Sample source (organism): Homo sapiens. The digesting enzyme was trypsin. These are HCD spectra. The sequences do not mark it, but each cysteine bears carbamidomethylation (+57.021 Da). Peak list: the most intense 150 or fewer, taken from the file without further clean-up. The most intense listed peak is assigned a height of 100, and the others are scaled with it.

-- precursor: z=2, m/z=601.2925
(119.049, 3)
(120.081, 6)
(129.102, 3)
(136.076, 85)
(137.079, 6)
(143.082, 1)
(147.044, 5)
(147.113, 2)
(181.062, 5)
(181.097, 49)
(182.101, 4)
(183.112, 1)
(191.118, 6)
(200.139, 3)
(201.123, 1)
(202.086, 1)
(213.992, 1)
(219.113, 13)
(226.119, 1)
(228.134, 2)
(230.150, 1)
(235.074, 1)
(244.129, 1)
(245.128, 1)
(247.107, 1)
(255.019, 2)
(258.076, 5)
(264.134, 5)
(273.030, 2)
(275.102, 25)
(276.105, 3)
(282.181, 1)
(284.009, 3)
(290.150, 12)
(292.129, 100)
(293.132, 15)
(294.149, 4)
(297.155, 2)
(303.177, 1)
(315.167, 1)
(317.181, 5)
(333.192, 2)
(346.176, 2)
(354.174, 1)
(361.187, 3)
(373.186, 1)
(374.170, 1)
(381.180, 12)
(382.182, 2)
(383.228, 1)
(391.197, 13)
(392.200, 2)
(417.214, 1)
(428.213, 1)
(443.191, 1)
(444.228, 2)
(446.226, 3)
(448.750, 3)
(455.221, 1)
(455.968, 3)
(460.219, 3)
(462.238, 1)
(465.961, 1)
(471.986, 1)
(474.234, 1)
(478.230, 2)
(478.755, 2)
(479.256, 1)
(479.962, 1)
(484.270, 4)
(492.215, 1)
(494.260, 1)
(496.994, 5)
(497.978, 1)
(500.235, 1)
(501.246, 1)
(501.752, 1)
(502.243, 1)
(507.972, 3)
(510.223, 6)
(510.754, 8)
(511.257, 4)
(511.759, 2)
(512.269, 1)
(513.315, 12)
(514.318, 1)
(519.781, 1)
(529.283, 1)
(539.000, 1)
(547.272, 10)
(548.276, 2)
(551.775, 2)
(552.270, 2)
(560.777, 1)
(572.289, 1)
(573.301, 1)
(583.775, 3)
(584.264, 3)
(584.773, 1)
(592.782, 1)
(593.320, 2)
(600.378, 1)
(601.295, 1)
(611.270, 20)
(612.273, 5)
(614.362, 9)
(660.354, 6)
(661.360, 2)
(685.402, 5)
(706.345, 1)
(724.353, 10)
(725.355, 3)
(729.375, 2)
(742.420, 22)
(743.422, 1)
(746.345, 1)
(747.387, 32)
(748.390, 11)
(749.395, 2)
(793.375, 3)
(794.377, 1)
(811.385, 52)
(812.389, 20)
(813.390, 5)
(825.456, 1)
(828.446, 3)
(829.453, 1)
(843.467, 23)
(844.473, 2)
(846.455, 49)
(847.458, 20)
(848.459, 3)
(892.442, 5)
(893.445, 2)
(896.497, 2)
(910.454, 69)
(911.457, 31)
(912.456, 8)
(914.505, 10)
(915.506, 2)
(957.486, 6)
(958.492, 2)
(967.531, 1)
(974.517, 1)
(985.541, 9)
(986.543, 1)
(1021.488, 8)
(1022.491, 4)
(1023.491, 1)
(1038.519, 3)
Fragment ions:
mz,ion
147.113,y1+
294.149,y2+
381.180,y3+
510.223,y4+
611.270,y5+
724.353,y6+
811.385,y7+
910.454,y8+
1038.519,y9+
292.129,b2+
391.197,b3+
478.230,b4+
129.102,y1-H2O+
230.150,y2-CH4SO+
317.181,y3-CH4SO+
446.226,y4-CH4SO+
492.215,y4-H2O+
547.272,y5-CH4SO+
660.354,y6-CH4SO+
706.345,y6-H2O+
747.387,y7-CH4SO+
793.375,y7-H2O+
846.455,y8-CH4SO+
892.442,y8-H2O+
974.517,y9-CH4SO+
1021.488,y9-NH3+
510.754,y9-H2O++
275.102,b2-NH3+
373.186,b3-H2O+
374.170,b3-NH3+
460.219,b4-H2O+
573.301,b5-H2O+
264.134,a2+
592.782,prec-NH3++
601.295,prec++
183.112,int(SL-H2O)
200.139,int(QV-CO)
201.123,int(SL)
228.134,int(QV)
235.074,int(SM(ox))
297.155,int(QVS-H2O)
315.167,int(QVS)
136.076,immonium Y
137.079,immonium Y 13C
276.105,b2-NH3+ 13C
293.132,b2+ 13C
382.182,y3+ 13C
392.200,b3+ 13C
511.257,y9-H2O++ 13C
511.759,y9-H2O++ 13C2
548.276,y5-CH4SO+ 13C
612.273,y5+ 13C
661.360,y6-CH4SO+ 13C
725.355,y6+ 13C
748.390,y7-CH4SO+ 13C
749.395,y7-CH4SO+ 13C2
794.377,y7-H2O+ 13C
812.389,y7+ 13C
813.390,y7+ 13C2
847.458,y8-CH4SO+ 13C
848.459,y8-CH4SO+ 13C2
893.445,y8-H2O+ 13C
911.457,y8+ 13C
912.456,y8+ 13C2
1022.491,y9-NH3+ 13C
1023.491,y9-NH3+ 13C2
Top candidate: YQVSLTESM(ox)K
Conf.: 99%
Modifications: oxidation on M9
Elemental formula: C51H84N12O19S
Calculated mass: 1200.5696 Da
Error: +0.7 ppm
Bond coverage: 9 of 9
Measured neutral mass: 1200.570 Da
Residues the ladder does not order: none